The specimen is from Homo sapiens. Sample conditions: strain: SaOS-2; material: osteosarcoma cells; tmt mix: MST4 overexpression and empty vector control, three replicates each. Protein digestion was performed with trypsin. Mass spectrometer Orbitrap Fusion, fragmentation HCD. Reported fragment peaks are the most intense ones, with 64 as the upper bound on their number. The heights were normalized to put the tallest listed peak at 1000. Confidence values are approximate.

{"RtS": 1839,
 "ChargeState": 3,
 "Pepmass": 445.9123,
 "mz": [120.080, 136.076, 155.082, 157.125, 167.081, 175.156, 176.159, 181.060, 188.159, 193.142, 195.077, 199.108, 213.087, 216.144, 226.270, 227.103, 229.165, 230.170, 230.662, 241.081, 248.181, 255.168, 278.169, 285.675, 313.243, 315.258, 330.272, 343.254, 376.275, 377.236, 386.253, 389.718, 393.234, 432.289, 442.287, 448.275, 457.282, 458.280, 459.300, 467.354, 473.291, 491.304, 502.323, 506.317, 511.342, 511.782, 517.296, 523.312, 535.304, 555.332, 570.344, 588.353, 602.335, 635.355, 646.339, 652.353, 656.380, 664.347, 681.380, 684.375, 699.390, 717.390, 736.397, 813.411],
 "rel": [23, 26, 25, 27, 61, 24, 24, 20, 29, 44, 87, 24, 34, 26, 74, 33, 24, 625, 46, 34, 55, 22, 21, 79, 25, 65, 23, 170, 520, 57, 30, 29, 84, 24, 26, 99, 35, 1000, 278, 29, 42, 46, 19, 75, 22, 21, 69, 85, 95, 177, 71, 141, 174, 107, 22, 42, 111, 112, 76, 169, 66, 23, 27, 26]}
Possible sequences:
* (+229.16)-LDPEEM(+15.99)K(+229.16)	almost certain, 99%
Modified residues: a TMT 6/10/11-plex tag on the N-terminus, oxidation on M6 and a TMT 6/10/11-plex tag on K7
Monoisotopic mass: 1334.7157 Da
Explained intensity: 54%
Bond coverage: 6 of 6
Source protein: Mitochondrial import receptor subunit TOM5 homolog (TOMM5, Q8N4H5)
Position in protein: 11-17
Precursor neutral mass: 1334.715 Da
Order taken from the database: none
Labelled peaks: {"intact tag": 230.170, "a1": 315.258, "b1": 343.254, "y1": 376.275, "b2": 458.280, "y2": 523.312, "b3": 555.332, "y3-64": 588.353, "y3": 652.353, "a4": 656.380, "b4": 684.375, "b5": 813.411}